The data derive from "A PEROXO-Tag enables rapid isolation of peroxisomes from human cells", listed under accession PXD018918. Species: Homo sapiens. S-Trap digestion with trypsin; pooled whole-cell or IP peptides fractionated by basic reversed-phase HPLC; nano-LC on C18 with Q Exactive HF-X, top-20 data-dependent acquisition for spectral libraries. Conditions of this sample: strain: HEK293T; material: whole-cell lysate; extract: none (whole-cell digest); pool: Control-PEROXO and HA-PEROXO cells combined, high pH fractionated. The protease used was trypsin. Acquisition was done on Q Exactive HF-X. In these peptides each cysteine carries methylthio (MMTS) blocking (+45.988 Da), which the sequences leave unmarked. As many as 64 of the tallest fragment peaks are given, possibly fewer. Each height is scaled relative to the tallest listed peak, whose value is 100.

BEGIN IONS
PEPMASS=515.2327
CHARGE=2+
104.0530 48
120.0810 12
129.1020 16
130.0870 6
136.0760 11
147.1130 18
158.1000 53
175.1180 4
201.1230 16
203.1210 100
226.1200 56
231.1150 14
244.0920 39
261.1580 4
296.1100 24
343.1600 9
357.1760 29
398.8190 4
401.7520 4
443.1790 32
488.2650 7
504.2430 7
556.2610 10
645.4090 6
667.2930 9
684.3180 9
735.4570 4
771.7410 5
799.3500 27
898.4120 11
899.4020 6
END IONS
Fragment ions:
* 147.11 = y1
* 296.11 = y2
* 443.18 = y3
* 556.26 = y4
* 684.32 = y5
* 799.35 = y6
* 898.41 = y7
* 231.12 = b2
* 129.10 = y1-H2O
* 130.09 = y1-NH3
* 667.29 = y5-NH3
* 203.12 = a2
* 244.09 = int DQ
* 261.16 = int LF
* 343.16 = int VDQ
* 357.18 = int DQL
* 504.24 = int DQLF
* 104.05 = Imm-M
* 120.08 = Imm-F
Call: MVDQLFCK - secure
Formula: C44H72N10O12S3; Monoisotopic mass: 1028.4493 Da; Error: +1.5 ppm; Explained intensity: 71%; Protein match: General transcription factor II-I (GTF2I, P78347); Neutral mass: 1028.451 Da; Order not shown by the fragments: none